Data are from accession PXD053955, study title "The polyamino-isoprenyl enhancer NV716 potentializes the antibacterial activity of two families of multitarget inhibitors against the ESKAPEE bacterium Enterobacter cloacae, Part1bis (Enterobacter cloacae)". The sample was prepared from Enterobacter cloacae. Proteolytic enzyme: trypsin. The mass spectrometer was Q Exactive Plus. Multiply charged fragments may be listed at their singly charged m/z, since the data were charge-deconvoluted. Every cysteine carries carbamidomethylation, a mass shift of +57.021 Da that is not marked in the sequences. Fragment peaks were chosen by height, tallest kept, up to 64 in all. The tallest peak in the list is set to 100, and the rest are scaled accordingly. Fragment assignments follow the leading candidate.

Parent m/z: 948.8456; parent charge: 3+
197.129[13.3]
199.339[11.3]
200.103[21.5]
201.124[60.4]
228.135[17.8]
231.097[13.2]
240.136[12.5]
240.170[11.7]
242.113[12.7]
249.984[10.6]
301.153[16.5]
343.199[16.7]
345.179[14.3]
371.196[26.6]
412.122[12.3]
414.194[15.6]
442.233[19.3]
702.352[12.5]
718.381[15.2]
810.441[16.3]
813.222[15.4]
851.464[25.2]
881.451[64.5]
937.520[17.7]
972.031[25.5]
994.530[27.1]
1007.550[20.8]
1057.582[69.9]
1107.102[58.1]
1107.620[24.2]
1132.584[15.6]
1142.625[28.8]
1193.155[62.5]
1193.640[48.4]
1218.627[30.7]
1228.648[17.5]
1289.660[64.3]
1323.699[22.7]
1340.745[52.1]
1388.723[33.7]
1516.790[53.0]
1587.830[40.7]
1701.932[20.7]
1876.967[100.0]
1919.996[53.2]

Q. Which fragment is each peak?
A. [(718.381, "y7"), (881.451, "y8"), (994.530, "y9"), (1218.627, "y11"), (1289.660, "y12"), (1388.723, "y13"), (1516.790, "y14"), (1587.830, "y15"), (1057.582, "y20++"), (1107.102, "y21++"), (1142.625, "y22++"), (1193.155, "y23++"), (1228.648, "y24++"), (201.124, "b2"), (371.196, "b4-H2O"), (442.233, "b5-H2O"), (200.103, "internal-AQ"), (228.135, "internal-QV"), (301.153, "internal-TAQ"), (343.199, "internal-ATAV"), (345.179, "internal-TATA")]

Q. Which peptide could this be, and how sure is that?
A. SISTATAVTAQIIAQVASHIYGGTTINR
Confidence in the match: very high

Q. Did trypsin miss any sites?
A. Missed sites: 0.

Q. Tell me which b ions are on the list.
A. b2.

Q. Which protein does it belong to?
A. Anaerobic ribonucleoside-triphosphate reductase (DM877_09170, A0A4Q2EAK3), residues 200 to 227 (shared; other genes: 8).